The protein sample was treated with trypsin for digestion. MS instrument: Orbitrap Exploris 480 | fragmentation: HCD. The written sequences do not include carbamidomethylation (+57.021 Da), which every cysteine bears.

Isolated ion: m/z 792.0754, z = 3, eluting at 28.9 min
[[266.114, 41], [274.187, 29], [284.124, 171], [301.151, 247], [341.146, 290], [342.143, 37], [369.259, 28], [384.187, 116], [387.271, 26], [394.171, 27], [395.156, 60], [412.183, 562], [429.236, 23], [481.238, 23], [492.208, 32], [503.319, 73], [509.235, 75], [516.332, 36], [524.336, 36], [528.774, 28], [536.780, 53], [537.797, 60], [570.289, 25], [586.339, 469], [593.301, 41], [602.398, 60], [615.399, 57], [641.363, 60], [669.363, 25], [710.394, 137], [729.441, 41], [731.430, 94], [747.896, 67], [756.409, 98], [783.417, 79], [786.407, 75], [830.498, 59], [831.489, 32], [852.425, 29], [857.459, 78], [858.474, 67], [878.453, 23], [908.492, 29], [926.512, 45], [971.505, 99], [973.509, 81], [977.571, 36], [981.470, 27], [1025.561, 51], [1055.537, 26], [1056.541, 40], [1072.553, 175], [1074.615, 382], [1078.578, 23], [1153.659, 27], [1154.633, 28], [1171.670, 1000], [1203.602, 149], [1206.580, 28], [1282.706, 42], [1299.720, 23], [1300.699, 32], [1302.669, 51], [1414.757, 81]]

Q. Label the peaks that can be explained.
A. 274.187 y2, 369.259 b3, 387.271 y3, 429.236 y7(2+), 516.332 b4, 524.336 y4, 528.774 b9-H2O(2+), 536.780 y9(2+), 593.301 b10-H2O(2+), 615.399 b5, 710.394 y6, 729.441 b6, 786.407 precursor-NH3(3+), 852.425 b15-H2O(2+), 857.459 y7, 858.474 b7, 971.505 y8, 973.509 b8, 1055.537 y9-NH3, 1056.541 b9-H2O, 1072.553 y9, 1203.602 b10, 1302.669 b11

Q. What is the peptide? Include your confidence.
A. RVLFVNEDTEVTNFGEHLVR (confidence 0.99)

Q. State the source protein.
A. 3-methyl-2-oxobutanoate dehydrogenase (BHS09_22600, A0AAE6KTN0), residues 279 to 298; the same sequence is also encoded elsewhere (other genes: 2).

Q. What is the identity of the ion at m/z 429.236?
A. Assignment for m/z 429.236: y7(2+), i.e. the last 7 residues (FGEHLVR), charge 2+.

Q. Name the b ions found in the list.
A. b3, b4, b5, b6, b7, b8, b10 and b11.